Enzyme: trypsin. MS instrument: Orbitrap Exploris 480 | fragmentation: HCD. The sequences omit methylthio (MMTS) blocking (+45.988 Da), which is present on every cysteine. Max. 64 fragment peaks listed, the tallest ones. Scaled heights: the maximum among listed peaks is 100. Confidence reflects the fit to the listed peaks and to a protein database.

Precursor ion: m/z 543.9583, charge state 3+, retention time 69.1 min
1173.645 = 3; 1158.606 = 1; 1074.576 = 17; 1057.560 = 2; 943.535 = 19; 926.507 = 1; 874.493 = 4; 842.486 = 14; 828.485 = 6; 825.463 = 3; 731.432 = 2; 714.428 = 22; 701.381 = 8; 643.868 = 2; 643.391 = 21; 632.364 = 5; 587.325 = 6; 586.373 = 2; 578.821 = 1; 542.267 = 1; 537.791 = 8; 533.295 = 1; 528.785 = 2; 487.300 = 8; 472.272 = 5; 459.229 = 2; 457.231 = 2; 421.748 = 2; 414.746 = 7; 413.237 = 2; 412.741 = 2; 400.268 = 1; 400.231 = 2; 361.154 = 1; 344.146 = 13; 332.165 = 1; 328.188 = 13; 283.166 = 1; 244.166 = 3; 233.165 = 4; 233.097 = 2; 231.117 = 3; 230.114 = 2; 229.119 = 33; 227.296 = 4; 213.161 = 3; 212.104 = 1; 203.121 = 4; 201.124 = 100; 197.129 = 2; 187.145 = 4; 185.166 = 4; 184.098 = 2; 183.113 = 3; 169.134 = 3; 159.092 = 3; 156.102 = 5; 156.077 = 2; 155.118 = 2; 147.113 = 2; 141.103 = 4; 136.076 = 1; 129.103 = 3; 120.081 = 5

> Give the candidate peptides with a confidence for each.
DIDLVMTQAGVSRPK (99%)

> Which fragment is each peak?
m/z 129.103: y1-18
m/z 147.113: y1
m/z 185.166: internal LV-28
m/z 201.124: a2
m/z 203.121: internal VM-28
m/z 212.104: internal TQ-18
m/z 213.161: internal LV
m/z 229.119: b2
m/z 230.114: internal TQ
m/z 231.117: internal VM
m/z 233.097: internal MT
m/z 244.166: y2
m/z 328.188: internal DLV
m/z 332.165: internal VMT
m/z 344.146: b3
m/z 361.154: internal MTQ
m/z 400.231: internal GVSR
m/z 400.268: y3
m/z 412.741: y8-18(2+)
m/z 413.237: y8-17(2+)
m/z 421.748: y8(2+)
m/z 457.231: b4
m/z 459.229: internal DLVM
m/z 472.272: y9(2+)
m/z 487.300: y4
m/z 528.785: y10-18(2+)
m/z 537.791: y10(2+)
m/z 586.373: y5
m/z 587.325: y11(2+)
m/z 643.391: y6
m/z 643.868: y12(2+)
m/z 701.381: y13(2+)
m/z 714.428: y7
m/z 825.463: y8-17
m/z 842.486: y8
m/z 926.507: y9-17
m/z 943.535: y9
m/z 1074.576: y10
m/z 1173.645: y11

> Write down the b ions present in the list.
b2, b3 and b4.

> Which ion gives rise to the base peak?
The signal at m/z 201.124 corresponds to a2, namely the first 2 residues (DI), charge 1+, minus CO.

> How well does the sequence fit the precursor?
Theory gives m/z 543.9591; the error is then -1.5 ppm.

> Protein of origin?
Nascent polypeptide-associated complex subunit alpha-like protein 4 (At4g10480, Q9SZY1), residues 177 to 191; it is shared, with other genes numbering 1.